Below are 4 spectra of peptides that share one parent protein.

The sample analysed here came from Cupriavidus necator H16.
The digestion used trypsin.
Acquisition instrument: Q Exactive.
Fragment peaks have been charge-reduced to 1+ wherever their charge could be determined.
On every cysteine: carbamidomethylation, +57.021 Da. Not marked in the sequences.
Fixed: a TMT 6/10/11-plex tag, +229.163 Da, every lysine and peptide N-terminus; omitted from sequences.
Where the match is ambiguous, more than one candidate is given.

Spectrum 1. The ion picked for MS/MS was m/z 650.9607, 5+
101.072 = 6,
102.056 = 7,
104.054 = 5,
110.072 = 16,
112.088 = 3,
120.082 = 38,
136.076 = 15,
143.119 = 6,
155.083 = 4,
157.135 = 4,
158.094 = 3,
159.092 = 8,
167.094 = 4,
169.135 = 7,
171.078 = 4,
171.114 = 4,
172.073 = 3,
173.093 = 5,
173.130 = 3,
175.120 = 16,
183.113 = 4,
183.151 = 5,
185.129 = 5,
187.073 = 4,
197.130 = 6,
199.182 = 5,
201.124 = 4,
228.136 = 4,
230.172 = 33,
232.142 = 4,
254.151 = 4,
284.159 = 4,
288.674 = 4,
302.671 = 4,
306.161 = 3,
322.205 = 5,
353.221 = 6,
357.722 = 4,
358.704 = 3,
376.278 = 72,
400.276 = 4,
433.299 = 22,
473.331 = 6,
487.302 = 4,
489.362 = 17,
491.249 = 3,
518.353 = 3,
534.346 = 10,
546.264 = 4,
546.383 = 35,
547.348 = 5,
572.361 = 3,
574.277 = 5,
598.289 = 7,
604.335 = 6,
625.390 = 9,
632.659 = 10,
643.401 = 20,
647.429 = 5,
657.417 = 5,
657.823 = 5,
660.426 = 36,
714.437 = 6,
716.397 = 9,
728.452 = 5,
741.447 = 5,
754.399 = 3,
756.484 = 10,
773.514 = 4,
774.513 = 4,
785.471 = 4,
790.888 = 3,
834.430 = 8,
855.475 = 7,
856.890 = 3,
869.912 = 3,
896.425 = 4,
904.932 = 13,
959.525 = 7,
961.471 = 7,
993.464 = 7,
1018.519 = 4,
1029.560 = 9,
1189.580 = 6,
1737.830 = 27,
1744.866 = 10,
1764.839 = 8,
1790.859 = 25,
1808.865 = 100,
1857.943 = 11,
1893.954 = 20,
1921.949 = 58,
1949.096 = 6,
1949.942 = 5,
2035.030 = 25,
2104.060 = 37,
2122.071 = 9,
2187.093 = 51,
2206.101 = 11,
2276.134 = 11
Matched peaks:
  376.278 y1
  489.362 y2
  546.383 y3
  660.426 y4
  773.514 y5
  491.249 b2
  604.335 b3
  657.823 b9(2+)
  546.264 b12(3+)
  1737.830 b13
  1808.865 b14
  904.932 b14(2+)
  1921.949 b15
  961.471 b15(2+)
  2035.030 b16
  2122.071 b17
  643.401 y4-NH3
  322.205 y4-NH3(2+)
  756.484 y5-NH3
  1744.866 b14-CH4SO
  1790.859 b14-H2O
  896.425 b14-NH3(2+)
  1857.943 b15-CH4SO
  2104.060 b17-H2O
  2206.101 b18-NH3
  2276.134 b19-H2O
  1893.954 a15
  143.119 int(GL-CO)
  155.083 int(TA-H2O)
  157.135 int(AI-CO)
  169.135 int(PV-CO)
  171.114 int(GL)
  172.073 int(NG)
  173.093 int(TA)
  173.130 int(IS-CO)
  183.113 int(IS-H2O)
  185.129 int(AI)
  197.130 int(PV)
  201.124 int(IS)
  228.136 int(NI)
  101.072 Imm-Q
  104.054 Imm-M
  110.072 Imm-H
  120.082 Imm-F
  230.172 cleaved tag
Leading candidate: M[Oxidation]NIPVFHDDQHGTAIISTAALLNGLK (prob. 99%)

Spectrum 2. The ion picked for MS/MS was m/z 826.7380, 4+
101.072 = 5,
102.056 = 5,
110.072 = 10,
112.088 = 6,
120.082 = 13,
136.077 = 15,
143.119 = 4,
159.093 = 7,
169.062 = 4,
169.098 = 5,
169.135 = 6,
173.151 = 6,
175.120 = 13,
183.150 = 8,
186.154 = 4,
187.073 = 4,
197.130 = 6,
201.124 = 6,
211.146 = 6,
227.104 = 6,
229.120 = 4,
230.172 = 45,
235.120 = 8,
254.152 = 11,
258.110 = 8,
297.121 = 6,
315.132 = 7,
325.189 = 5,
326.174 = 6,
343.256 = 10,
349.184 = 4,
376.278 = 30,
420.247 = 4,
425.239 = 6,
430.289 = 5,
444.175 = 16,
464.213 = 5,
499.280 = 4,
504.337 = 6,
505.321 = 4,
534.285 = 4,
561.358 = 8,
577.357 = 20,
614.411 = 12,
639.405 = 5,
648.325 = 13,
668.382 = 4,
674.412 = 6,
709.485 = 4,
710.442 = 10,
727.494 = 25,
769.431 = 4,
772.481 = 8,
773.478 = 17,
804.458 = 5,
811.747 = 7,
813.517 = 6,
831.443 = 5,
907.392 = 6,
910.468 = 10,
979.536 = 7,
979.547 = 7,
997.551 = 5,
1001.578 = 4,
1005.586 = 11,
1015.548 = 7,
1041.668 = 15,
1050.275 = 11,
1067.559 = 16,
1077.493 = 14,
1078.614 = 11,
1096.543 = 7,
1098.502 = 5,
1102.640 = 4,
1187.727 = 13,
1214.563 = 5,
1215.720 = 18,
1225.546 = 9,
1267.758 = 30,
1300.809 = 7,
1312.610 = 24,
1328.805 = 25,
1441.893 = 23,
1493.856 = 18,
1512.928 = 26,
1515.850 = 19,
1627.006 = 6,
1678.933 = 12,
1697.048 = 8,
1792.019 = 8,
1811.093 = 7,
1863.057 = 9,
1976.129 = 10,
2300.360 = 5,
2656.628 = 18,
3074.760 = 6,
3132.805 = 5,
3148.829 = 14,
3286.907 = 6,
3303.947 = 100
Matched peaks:
  376.278 y1
  772.481 y5
  1041.668 y7
  1267.758 y9
  1493.856 y11
  804.458 y12(2+)
  1678.933 y13
  1792.019 y14
  1863.057 y15
  1976.129 y16
  2656.628 y20
  648.325 b4
  1005.586 b5
  1102.640 b6
  1215.720 b7
  1328.805 b8
  1441.893 b9
  1512.928 b10
  813.517 b11(2+)
  1697.048 b12
  1811.093 b13
  430.289 y2-NH3
  1187.727 a7
  1300.809 a8
  3303.947 precursor
  326.174 int(PEV)
  102.056 Imm-E
  112.088 Imm-R-NH3
  230.172 cleaved tag
Leading candidate: TMADKPIILALANPEPEIRPEVAK (prob. 99%)

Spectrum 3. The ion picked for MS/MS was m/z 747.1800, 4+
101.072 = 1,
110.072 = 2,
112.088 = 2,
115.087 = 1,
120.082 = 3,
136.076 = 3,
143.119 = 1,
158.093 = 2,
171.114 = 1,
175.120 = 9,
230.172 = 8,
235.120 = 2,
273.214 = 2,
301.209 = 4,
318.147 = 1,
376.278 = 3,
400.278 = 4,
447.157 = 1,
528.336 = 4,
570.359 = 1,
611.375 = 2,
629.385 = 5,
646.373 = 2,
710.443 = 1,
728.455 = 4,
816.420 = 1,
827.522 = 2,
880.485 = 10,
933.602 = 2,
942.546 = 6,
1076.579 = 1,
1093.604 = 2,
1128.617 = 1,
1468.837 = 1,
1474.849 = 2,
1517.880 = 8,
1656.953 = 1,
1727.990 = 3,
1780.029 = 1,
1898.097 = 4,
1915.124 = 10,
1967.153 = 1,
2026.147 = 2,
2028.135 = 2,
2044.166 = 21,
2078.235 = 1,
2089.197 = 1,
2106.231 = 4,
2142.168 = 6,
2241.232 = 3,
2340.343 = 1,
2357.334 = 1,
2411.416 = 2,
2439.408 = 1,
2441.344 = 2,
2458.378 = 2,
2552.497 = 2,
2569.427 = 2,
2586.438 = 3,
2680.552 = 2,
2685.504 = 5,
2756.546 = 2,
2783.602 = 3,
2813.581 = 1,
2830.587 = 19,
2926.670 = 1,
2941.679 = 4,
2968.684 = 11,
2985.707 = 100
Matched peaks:
  175.120 y1
  646.373 y5
  880.485 y7
  1093.604 y9
  1517.880 y13
  1915.124 y17
  2044.166 y18
  2357.334 y21
  2458.378 y22
  2586.438 y23
  2685.504 y24
  301.209 b1
  400.278 b2
  528.336 b3
  629.385 b4
  728.455 b5
  827.522 b6
  942.546 b7
  1128.617 b9
  1468.837 b12
  1780.029 b15
  2106.231 b18
  2340.343 b20
  2439.408 b21
  2552.497 b22
  2680.552 b23
  158.093 y1-NH3
  1076.579 y9-NH3
  1656.953 y14-NH3
  1727.990 y15-NH3
  1898.097 y17-NH3
  2026.147 y18-H2O
  2142.168 y19-NH3
  2241.232 y20-NH3
  2441.344 y22-NH3
  2569.427 y23-NH3
  611.375 b4-H2O
  710.443 b5-H2O
  2089.197 b18-NH3
  273.214 a1
  2078.235 a18
  2411.416 a21
  2985.707 precursor
  143.119 int(GL-CO)
  171.114 int(GL)
  235.120 int(PH)
  101.072 Imm-Q
  110.072 Imm-H
  112.088 Imm-R-NH3
  230.172 cleaved tag
Leading candidate: AVQTVVDEGLARPTLIGRPHVIQMR (prob. 99%)

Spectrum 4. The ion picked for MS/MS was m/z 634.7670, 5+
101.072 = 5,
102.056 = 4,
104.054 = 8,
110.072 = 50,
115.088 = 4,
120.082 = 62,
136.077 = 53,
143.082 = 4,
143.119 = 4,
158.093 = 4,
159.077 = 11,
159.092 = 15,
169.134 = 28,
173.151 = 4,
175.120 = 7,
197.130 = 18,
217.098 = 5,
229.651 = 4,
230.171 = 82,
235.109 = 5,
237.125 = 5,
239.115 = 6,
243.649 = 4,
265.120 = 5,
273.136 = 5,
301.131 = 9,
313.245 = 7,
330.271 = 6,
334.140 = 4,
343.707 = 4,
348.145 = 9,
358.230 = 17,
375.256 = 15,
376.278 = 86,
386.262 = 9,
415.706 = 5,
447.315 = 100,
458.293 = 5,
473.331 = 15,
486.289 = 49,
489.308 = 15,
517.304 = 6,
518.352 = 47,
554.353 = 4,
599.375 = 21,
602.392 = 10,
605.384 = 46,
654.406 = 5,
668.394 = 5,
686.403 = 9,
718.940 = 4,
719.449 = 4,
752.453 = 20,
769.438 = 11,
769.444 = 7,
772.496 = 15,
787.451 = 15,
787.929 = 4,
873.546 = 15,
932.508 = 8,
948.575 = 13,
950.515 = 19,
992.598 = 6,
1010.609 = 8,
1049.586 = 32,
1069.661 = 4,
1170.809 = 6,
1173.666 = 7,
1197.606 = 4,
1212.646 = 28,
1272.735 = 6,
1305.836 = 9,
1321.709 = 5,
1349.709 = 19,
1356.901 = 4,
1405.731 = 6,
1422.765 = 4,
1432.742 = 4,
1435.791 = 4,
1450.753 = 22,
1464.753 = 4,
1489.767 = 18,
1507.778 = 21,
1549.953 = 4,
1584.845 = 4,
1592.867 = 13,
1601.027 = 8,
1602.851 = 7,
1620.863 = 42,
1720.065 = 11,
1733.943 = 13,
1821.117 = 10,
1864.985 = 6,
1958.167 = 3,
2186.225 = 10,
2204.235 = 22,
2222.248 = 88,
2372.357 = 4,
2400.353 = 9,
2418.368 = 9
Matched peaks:
  376.278 y1
  447.315 y2
  518.352 y3
  605.384 y4
  752.453 y5
  948.575 y7
  1305.836 y8
  718.940 y9(2+)
  1549.953 y10
  1720.065 y12
  1821.117 y13
  1958.167 y14
  358.230 b1
  486.289 b2
  599.375 b3
  686.403 b4
  787.451 b5
  950.515 b6
  1049.586 b7
  1212.646 b8
  1349.709 b9
  1450.753 b10
  1507.778 b11
  1620.863 b12
  1733.943 b13
  1864.985 b14
  2222.248 b15
  2418.368 b17
  668.394 b4-H2O
  769.438 b5-H2O
  932.508 b6-H2O
  1432.742 b10-H2O
  1489.767 b11-H2O
  1602.851 b12-H2O
  2204.235 b15-H2O
  2400.353 b17-H2O
  458.293 a2
  1321.709 a9
  1422.765 a10
  1592.867 a12
  115.088 int(AA-CO)
  143.082 int(AA)
  159.077 int(TG)
  169.134 int(PV-CO)
  197.130 int(PV)
  217.098 int(FS-H2O)
  235.109 int(FS)
  237.125 int(TY-CO)
  239.115 int(HT)
  265.120 int(TY)
  273.136 int(YH-CO)
  301.131 int(YH)
  489.308 int(MK)
  602.392 int(IMK)
  101.072 Imm-Q
  104.054 Imm-M
  110.072 Imm-H
  120.082 Imm-F
  136.077 Imm-Y
  230.171 cleaved tag
Leading candidate: QQLSTYVYHTGLIMKPVFSAAK (prob. 99%)

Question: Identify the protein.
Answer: Malic enzyme (NADP) (maeB, Q0KCX7).

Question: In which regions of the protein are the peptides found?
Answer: MNIPVFHDDQHGTAIISTAALLNGLK (170-195), TMADKPIILALANPEPEIRPEVAK (291-314), QQLSTYVYHTGLIMKPVFSAAK (433-454), AVQTVVDEGLARPTLIGRPHVIQMR (473-497).

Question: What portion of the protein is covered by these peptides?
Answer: Covered residues: 97/773 (13%).